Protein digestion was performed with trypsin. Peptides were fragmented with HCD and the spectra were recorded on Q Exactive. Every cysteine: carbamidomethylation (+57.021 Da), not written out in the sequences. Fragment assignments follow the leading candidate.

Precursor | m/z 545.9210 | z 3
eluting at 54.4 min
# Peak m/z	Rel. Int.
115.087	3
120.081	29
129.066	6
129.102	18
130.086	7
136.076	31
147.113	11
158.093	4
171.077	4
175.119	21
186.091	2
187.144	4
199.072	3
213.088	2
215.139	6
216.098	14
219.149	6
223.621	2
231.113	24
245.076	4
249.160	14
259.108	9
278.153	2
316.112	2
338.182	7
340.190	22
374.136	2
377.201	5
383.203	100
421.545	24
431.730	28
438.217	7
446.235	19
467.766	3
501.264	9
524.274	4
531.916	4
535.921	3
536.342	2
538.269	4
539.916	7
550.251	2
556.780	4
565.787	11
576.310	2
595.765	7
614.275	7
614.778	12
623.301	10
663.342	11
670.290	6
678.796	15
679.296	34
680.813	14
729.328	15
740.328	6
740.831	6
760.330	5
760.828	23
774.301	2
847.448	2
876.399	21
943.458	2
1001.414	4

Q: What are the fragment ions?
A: {"y1": 175.12, "y4": 446.24, "y4^2+": 223.62, "y6^2+": 383.20, "y7^2+": 431.73, "y10^3+": 421.55, "b2": 259.11, "b3": 374.14, "b6": 774.30, "b9^2+": 595.77, "y1-17": 158.09, "y8-17^2+": 501.26, "y9-17^2+": 565.79, "y10-17^2+": 623.30, "y11-17^2+": 680.81, "b11-18^2+": 678.80, "b11-17^2+": 679.30, "a2": 231.11, "precursor-18^3+": 539.92, "int DE": 245.08, "Imm-F": 120.08, "Imm-Y": 136.08}

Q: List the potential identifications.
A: (pyro)-QFDDERPYRPSSR
Reliability: very high